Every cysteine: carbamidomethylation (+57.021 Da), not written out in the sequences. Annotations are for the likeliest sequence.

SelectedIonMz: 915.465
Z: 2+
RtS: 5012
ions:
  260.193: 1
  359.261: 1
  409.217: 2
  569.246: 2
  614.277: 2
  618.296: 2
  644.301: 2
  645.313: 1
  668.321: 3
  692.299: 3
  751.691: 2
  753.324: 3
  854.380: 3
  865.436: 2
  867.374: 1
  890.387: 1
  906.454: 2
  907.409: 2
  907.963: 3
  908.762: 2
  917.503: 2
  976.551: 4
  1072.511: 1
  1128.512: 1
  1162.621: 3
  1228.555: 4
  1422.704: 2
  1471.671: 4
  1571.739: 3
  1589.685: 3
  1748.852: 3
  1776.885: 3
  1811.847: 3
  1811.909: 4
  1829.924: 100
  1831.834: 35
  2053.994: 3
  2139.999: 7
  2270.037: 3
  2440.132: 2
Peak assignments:
260.193 → y2
359.261 → y3
976.551 → y8
1162.621 → y10
409.217 → b4
569.246 → b5
668.321 → b6
854.380 → b8
614.277 → b11++
1471.671 → b13
906.454 → precursor-H2O++
1829.924 → precursor
First choice: THGICVADPFEMIVLK
Assignment confidence: very likely
PTMs: only the fixed ones
Elemental formula: C82H132N20O23S2
Theoretical neutral mass: 1828.9216 Da
Backbone bonds with an ion: 7 of 15
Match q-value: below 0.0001
Neutral mass: 1828.915 Da
Order not shown by the fragments: T1-I4, A7-D8, P9-E11, M12-I13, L15-K16

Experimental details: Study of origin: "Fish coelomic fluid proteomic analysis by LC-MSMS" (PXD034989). Peptides were produced with trypsin as the protease. Source instrument: timsTOF Pro.